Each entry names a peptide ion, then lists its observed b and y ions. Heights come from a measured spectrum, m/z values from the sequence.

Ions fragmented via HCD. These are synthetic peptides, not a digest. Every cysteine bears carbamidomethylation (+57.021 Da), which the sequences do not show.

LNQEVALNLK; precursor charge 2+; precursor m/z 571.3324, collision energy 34
(147.113, 97) "y(1)"
(228.134, 80) "b(2)"
(260.197, 19) "y(2)"
(356.193, 16) "b(3)"
(374.240, 45) "y(3)"
(487.324, 43) "y(4)"
(558.361, 86) "y(5)"
(657.429, 100) "y(6)"
(786.472, 67) "y(7)"
(914.531, 44) "y(8)"

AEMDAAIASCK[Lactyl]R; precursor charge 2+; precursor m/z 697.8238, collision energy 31
(175.119, 31) "y(1)"
(201.087, 100) "b(2)"
(332.127, 10) "b(3)"
(375.235, 8) "y(2)"
(447.154, 17) "b(4)"
(518.192, 22) "b(5)"
(535.266, 3) "y(3)"
(589.229, 26) "b(6)"
(662.305, 1) "y(11)++"
(693.335, 4) "y(5)"
(702.313, 4) "b(7)"
(773.350, 2) "b(8)"

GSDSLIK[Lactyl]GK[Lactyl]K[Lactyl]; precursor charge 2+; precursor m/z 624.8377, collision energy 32
(145.061, 6) "b(2)"
(219.134, 100) "y(1)"
(260.088, 2) "b(3)"
(347.120, 17) "b(4)"
(419.250, 41) "y(2)"
(460.204, 36) "b(5)"
(476.271, 63) "y(3)"
(573.288, 9) "b(6)"
(676.388, 62) "y(4)"
(773.404, 3) "b(7)"
(789.472, 13) "y(5)"
(830.425, 1) "b(8)"
(902.556, 2) "y(6)"
(1030.542, 2) "b(9)"

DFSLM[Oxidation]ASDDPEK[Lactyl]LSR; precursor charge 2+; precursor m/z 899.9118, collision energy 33
(175.119, 9) "y(1)"
(262.151, 14) "y(2)"
(263.103, 20) "b(2)"
(350.135, 20) "b(3)"
(375.235, 11) "y(3)"
(463.219, 4) "b(4)"
(575.351, 12) "y(4)"
(610.254, 2) "b(5)"
(668.806, 1) "y(11)++"
(681.291, 1) "b(6)"
(704.394, 2) "y(5)"
(768.323, 1) "b(7)"
(801.446, 100) "y(6)"
(916.473, 18) "y(7)"
(1031.500, 15) "y(8)"
(1118.532, 37) "y(9)"
(1189.570, 45) "y(10)"
(1336.605, 15) "y(11)"
(1449.689, 1) "y(12)"

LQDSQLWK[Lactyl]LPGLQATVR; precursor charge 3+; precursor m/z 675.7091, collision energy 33
(175.119, 54) "y(1)"
(242.150, 13) "b(2)"
(357.177, 9) "b(3)"
(375.235, 5) "y(3)"
(421.248, 24) "y(8)++"
(444.209, 7) "b(4)"
(446.272, 7) "y(4)"
(572.267, 5) "b(5)"
(574.331, 8) "y(5)"
(687.415, 41) "y(6)"
(744.436, 19) "y(7)"
(841.489, 100) "y(8)"
(871.431, 26) "b(7)"
(954.573, 13) "y(9)"

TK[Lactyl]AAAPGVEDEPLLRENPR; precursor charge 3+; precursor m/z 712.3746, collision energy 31
(175.119, 100) "y(1)"
(187.108, 4) "b(3)++"
(258.145, 8) "b(5)++"
(302.171, 48) "b(2)"
(373.208, 25) "b(3)"
(386.215, 7) "y(3)"
(444.245, 17) "b(4)"
(449.237, 1) "b(9)++"
(497.793, 14) "y(8)++"
(515.282, 6) "b(5)"
(562.315, 36) "y(9)++"
(571.272, 5) "b(11)++"
(612.335, 2) "b(6)"
(619.828, 3) "y(10)++"
(671.358, 2) "y(5)"
(676.341, 3) "b(13)++"
(684.349, 8) "y(11)++"
(733.884, 1) "y(12)++"
(762.394, 5) "y(13)++"
(810.921, 75) "y(14)++"
(810.933, 75) "b(15)++"
(846.439, 20) "y(15)++"
(881.958, 42) "y(16)++"
(897.468, 1) "b(9)"
(897.526, 1) "y(7)"
(917.476, 70) "y(17)++"
(994.579, 4) "y(8)"
(1123.622, 1) "y(9)"
(1351.674, 1) "b(13)"

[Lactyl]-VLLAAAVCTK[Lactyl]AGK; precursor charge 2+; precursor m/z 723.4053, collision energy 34
(147.113, 7) "y(1)"
(172.097, 3) "b(1)"
(204.134, 8) "y(2)"
(275.171, 14) "y(3)"
(285.181, 100) "b(2)"
(398.265, 62) "b(3)"
(469.302, 47) "b(4)"
(475.287, 13) "y(4)"
(540.339, 26) "b(5)"
(576.335, 14) "y(5)"
(611.376, 13) "b(6)"
(710.445, 4) "b(7)"

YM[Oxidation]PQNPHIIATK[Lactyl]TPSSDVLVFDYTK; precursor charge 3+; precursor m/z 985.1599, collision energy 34
(147.113, 42) "y(1)"
(248.160, 31) "y(2)"
(311.106, 71) "b(2)"
(411.224, 46) "y(3)"
(526.251, 25) "y(4)"
(591.292, 25) "b(10)++"
(673.319, 80) "y(5)"
(772.388, 86) "y(6)"
(884.372, 28) "b(7)"
(885.472, 37) "y(7)"
(984.540, 29) "y(8)"
(997.456, 32) "b(8)"
(1099.567, 22) "y(9)"
(1186.599, 43) "y(10)"
(1273.661, 35) "y(22)++"
(1370.684, 100) "y(12)"
(1471.731, 31) "y(13)"